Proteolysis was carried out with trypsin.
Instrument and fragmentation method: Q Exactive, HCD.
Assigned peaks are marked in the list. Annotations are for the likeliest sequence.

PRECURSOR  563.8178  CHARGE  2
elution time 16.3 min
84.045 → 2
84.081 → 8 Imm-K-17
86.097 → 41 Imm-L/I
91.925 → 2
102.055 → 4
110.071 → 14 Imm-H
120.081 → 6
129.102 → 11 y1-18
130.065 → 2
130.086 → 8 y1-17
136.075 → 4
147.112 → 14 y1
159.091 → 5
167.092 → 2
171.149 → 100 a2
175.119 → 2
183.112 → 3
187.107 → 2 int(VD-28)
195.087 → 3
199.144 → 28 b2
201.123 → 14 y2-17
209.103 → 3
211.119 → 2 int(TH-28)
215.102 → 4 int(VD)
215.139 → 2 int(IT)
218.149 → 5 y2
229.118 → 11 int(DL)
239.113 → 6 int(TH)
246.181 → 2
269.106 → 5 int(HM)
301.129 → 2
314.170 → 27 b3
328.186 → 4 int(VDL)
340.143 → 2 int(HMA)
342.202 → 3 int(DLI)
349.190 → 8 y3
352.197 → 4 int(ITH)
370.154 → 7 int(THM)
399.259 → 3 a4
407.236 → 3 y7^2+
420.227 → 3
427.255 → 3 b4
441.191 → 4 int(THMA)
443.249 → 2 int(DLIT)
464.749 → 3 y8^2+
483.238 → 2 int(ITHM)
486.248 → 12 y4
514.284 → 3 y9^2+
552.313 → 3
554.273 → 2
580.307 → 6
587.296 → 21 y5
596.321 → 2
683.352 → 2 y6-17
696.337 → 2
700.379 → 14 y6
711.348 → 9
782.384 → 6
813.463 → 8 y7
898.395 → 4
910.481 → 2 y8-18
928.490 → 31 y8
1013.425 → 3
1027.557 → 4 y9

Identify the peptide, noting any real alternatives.
- VVDLITHMAK: 0.99

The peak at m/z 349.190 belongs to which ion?
m/z: 349.190 | Ion: y3 | Description: the last 3 residues (MAK), charge 1+